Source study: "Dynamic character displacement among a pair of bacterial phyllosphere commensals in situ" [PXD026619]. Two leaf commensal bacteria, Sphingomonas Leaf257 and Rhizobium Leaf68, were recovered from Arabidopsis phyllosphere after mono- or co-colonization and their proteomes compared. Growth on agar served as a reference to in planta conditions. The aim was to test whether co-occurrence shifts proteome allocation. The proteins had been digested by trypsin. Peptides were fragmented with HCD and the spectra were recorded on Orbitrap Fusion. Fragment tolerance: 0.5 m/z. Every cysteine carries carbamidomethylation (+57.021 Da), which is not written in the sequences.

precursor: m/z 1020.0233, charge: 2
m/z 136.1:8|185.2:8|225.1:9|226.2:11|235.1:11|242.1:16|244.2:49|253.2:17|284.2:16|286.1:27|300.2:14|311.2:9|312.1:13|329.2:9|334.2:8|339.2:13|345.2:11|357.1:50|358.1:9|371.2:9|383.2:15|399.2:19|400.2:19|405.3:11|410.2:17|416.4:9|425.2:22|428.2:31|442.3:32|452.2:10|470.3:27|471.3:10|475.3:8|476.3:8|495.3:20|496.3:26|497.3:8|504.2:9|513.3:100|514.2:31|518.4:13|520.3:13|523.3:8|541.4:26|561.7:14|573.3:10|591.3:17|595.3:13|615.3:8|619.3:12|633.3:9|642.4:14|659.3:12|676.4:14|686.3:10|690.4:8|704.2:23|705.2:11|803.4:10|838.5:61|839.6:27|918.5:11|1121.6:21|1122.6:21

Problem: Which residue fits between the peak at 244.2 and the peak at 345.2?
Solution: The peaks are 101.0 apart, matching threonine (T) with residue mass 101.0.

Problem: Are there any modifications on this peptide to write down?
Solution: No.

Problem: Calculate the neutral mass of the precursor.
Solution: 2038.032 Da, i.e. (m/z − 1.00728) × 2.

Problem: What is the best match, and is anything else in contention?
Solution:
1. LADGLAYVDPADPVEPATPK, 99%

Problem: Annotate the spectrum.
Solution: 136.1 is Y immonium, 185.2 is b2, 226.2 is y2-18, 244.2 is y2, 300.2 is b3, 329.2 is a4, 339.2 is b4-18, 345.2 is y3, 357.1 is b4, 358.1 is b4 iso1, 416.4 is y4, 442.3 is a5, 452.2 is b5-18, 470.3 is b5, 471.3 is b5 iso1, 495.3 is y5-18, 496.3 is y5-17, 497.3 is y5-17 iso1, 513.3 is y5, 514.2 is y5 iso1, 523.3 is b6-18, 541.4 is b6, 642.4 is y6, 676.4 is a7, 686.3 is b7-18, 704.2 is b7, 705.2 is b7 iso1, 803.4 is b8, 838.5 is y8, 839.6 is y8 iso1, 918.5 is b9, 1121.6 is y11

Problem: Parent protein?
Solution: UvrABC system protein A (uvrA, A0ABU5LVC9, Sphingomonas sanguinis), residues 228 to 247.

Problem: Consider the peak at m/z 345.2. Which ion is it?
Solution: m/z 345.2 is assigned as y3, that is, the last 3 residues (TPK), charge 1+.

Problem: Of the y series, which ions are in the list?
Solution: y2, y3, y4, y5, y6, y8 and y11.